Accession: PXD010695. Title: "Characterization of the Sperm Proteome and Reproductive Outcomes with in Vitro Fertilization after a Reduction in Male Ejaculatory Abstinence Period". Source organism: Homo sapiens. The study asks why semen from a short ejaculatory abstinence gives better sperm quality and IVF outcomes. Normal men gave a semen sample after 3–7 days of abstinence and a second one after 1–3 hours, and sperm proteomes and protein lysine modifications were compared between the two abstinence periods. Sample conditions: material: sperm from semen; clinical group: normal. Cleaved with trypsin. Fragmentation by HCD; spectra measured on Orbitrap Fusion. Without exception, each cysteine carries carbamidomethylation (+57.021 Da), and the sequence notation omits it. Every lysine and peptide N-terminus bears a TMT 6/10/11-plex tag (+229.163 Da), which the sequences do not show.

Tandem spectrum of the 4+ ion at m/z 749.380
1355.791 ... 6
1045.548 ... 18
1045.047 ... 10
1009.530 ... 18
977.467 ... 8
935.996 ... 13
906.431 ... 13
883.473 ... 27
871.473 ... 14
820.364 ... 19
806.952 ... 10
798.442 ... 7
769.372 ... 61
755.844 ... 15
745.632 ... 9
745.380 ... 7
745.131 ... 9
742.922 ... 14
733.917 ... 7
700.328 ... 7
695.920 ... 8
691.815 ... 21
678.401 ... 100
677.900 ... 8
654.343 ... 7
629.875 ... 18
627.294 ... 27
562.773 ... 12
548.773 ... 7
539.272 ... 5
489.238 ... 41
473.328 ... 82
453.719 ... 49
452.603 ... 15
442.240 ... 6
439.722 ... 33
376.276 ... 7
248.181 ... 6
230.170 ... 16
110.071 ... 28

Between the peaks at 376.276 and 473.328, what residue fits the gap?
The residue mass of proline (P) is 97.053, which matches the gap of 97.052.

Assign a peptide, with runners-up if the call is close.
FYNN[Deamidated]HAFEEQEPPEKSDPK
Conf.: 95%

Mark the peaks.
376.276 -> y1, 473.328 -> y2, 629.875 -> y7 2+, 1355.791 -> y8, 678.401 -> y8 2+, 452.603 -> y8 3+, 742.922 -> y9 2+, 806.952 -> y10 2+, 871.473 -> y11 2+, 935.996 -> y12 2+, 1009.530 -> y13 2+, 1045.047 -> y14 2+, 654.343 -> b3, 769.372 -> b4, 906.431 -> b5, 453.719 -> b5 2+, 977.467 -> b6, 489.238 -> b6 2+, 562.773 -> b7 2+, 627.294 -> b8 2+, 691.815 -> b9 2+, 755.844 -> b10 2+, 820.364 -> b11 2+, 733.917 -> y9-H2O 2+, 798.442 -> y10-NH3 2+, 745.131 -> p-NH3 4+, 883.473 -> int(PPEKSD), 110.071 -> immonium H, 230.170 -> tag ion, 745.380 -> p-NH3 4+ M+1, 745.632 -> p-NH3 4+ M+2, 1045.548 -> y14 2+ M+1

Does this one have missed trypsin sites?
1 skipped, after K15.

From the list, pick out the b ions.
b3, b4, b5, b6, b7, b8, b9, b10 and b11.

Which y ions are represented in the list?
y1, y2, y7, y8, y9, y10, y11, y12, y13 and y14.